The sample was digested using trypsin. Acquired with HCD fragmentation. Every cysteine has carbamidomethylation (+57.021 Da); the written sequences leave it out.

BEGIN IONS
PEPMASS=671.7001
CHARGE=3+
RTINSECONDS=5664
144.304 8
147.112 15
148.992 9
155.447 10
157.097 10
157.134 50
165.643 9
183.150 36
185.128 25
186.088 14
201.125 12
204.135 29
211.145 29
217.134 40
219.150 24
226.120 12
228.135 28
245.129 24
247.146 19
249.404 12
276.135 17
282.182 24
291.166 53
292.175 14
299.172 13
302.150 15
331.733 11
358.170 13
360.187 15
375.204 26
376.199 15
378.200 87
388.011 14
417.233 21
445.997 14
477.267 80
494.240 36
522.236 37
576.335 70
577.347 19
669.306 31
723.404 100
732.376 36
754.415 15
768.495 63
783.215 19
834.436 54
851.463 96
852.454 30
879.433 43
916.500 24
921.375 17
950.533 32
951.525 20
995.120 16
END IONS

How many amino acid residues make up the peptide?
19 amino acid residues.

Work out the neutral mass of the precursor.
That works out to 2012.078 Da: (m/z − 1.00728) × 3.

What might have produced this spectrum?
ALPLPFGGYFVQFVVSSGK
Confidence: confident, 99%

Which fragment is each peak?
147.112 → y1
204.135 → y2
291.166 → y3
378.200 → y4
477.267 → y5
576.335 → y6
723.404 → y7
851.463 → y8
950.533 → y9
185.128 → b2
282.182 → b3
916.500 → b9
360.187 → y4-H2O
834.436 → y8-NH3
417.233 → y8-H2O(2+)
157.134 → a2
183.150 → internal-LP-CO
211.145 → internal-LP
217.134 → internal-PF-CO
219.150 → internal-FV-CO
228.135 → internal-VQ
245.129 → internal-PF
247.146 → internal-FV
276.135 → internal-QF
302.150 → internal-PFG
375.204 → internal-FVQ
522.236 → internal-PFGGY
669.306 → internal-PFGGYF

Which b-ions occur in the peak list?
b2, b3 and b9.

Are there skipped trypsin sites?
There are none.

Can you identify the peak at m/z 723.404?
Peak m/z 723.404 -> y7: the last 7 residues (FVVSSGK), charge 1+.

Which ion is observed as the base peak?
The identity of the m/z 723.404 peak is y7: the last 7 residues (FVVSSGK), charge 1+.